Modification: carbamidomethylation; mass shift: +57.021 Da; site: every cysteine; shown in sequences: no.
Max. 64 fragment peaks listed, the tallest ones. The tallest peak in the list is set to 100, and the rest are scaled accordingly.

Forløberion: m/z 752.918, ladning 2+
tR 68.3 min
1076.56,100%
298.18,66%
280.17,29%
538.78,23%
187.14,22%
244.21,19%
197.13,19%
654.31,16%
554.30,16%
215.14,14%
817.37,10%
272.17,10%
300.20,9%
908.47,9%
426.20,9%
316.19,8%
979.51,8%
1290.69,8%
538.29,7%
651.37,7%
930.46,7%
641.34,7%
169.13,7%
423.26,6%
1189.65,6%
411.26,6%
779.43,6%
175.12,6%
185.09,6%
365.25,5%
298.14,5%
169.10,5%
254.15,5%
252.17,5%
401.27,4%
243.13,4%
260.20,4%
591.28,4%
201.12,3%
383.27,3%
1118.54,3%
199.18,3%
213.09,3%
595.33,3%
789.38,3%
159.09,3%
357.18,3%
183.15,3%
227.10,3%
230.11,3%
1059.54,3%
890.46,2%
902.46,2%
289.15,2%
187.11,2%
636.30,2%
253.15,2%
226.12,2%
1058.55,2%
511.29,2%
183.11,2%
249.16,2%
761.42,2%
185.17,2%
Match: LTTLPAEQLDYLK [0.99]
Modifications: none | Chemical formula: C69H113N15O22 | Intensity explained: 63% | Backbone bonds with an ion: 10 of 12 | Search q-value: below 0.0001 | Protein's organism: Entamoeba histolytica | Precursor neutral mass: 1503.821 Da
Annotation:
169.10: int PA
187.14: a2
197.13: b2-H2O
215.14: b2
260.20: y2
298.18: b3-H2O
316.19: b3
357.18: int QLD
411.26: b4-H2O
423.26: y3
426.20: int PAEQ
538.29: y4
538.78: y9²⁺
595.33: y10²⁺
651.37: y5
654.31: int PAEQLD
761.42: y6-H2O
779.43: y6
890.46: y7-H2O
908.47: y7
979.51: y8
1058.55: y9-H2O
1059.54: y9-NH3
1076.56: y9
1189.65: y10
1290.69: y11

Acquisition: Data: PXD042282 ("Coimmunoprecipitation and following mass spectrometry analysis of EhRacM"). The origin of the sample is Entamoeba histolytica HM-1:IMSS. Recorded for this sample: strain: HM-1:IMSS; material: trophozoites; genotype: HA-EhRacM overexpression; treatment: DSP crosslinking; medium: BIS medium; extract: anti-HA co-immunoprecipitation eluate. The digesting enzyme was trypsin. Note that the instrument was Orbitrap Fusion Lumos.